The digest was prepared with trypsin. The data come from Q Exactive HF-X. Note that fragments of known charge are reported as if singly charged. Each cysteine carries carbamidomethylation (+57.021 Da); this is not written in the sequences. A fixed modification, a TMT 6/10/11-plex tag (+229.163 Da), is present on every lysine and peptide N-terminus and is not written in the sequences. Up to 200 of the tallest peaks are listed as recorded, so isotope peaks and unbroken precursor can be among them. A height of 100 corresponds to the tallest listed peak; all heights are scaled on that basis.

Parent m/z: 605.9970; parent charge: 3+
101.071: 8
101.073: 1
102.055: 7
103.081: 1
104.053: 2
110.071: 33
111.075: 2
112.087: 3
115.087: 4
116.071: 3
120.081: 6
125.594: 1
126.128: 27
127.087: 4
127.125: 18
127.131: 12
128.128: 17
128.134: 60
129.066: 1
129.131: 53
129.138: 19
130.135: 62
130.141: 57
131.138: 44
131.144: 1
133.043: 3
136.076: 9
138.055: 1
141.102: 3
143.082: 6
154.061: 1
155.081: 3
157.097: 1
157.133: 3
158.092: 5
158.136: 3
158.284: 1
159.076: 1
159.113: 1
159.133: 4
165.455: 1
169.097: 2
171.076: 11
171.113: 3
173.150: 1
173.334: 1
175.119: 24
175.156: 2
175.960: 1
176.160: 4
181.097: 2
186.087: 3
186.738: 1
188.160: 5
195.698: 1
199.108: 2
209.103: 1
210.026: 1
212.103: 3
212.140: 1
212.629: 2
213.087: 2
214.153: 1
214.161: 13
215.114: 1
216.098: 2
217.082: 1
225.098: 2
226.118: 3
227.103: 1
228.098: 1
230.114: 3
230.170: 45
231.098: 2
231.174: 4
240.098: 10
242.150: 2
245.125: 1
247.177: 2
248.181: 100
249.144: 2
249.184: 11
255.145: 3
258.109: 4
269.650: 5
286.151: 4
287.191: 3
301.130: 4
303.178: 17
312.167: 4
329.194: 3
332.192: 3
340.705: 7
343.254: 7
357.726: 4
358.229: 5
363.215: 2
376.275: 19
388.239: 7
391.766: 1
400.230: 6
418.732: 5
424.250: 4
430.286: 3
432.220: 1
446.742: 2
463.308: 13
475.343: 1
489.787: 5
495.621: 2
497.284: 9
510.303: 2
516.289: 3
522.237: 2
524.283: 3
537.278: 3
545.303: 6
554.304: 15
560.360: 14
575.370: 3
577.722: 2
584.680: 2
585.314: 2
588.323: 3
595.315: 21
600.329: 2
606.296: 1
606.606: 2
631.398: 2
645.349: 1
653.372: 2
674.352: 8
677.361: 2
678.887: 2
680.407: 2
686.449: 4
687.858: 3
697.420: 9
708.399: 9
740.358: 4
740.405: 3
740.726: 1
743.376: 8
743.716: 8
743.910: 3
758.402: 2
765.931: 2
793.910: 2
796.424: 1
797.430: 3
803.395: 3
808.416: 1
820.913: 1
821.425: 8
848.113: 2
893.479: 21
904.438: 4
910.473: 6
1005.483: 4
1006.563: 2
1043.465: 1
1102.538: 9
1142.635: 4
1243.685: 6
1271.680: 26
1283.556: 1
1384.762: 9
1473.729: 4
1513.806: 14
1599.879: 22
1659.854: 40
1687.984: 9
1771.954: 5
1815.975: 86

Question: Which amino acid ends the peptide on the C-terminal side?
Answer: Residue: arginine (R).

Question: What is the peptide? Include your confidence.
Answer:
1. LSQRPTTEELEQR [99%]

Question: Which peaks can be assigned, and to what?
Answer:
* 1815.975 = prec
* 130.135 = reporter
* 128.134 = reporter
* 130.141 = reporter
* 129.131 = reporter
* 230.170 = intact tag
* 131.138 = reporter
* 126.128 = reporter
* 1271.680 = b9
* 175.119 = y1
* 129.138 = reporter
* 127.125 = reporter
* 303.178 = y2
* 128.128 = reporter
* 1513.806 = b11
* 127.131 = reporter
* 1102.538 = y9
* 1384.762 = b10
* 697.420 = b4-NH3
* 101.071 = imm. Q
* 674.352 = y5
* 343.254 = b1
* 102.055 = imm. E
* 545.303 = y4
* 1243.685 = a9
* 158.092 = y1-NH3
* 286.151 = y2-NH3
* 904.438 = y7
* 357.726 = b4++
* 231.174 = intact tag isotope
* 1142.635 = b8
* 1005.483 = y8
* 1473.729 = y12
* 430.286 = b2
* 112.087 = imm. R-NH3
* 803.395 = y6
* 432.220 = y3
* 131.144 = reporter